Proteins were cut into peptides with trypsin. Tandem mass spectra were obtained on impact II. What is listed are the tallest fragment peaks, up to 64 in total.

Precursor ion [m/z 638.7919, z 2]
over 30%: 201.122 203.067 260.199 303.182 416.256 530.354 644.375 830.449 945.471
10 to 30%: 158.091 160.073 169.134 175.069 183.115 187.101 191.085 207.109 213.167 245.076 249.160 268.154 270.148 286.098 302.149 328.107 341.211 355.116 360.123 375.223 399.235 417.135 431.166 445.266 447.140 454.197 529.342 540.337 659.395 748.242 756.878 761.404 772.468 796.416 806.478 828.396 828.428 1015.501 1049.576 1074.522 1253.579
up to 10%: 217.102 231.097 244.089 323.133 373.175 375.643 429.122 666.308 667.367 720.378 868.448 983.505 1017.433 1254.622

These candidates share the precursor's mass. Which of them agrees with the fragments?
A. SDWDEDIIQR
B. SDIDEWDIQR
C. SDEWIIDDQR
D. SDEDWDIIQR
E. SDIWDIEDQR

The answer is D. Matched b and y ion counts: 7 for A, 4 for B, 4 for C, 10 for D and 3 for E.

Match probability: 99%
Peak assignments: 158.091 y1-NH3+, 175.069 a2+, 203.067 b2+, 245.076 int DE, 303.182 y2+, 399.235 y3-NH3+, 416.256 y3+, 429.122 b4-H2O+, 447.140 b4+, 529.342 y4+, 644.375 y5+, 748.242 b6+, 830.449 y6+, 945.471 y7+, 1074.522 y8+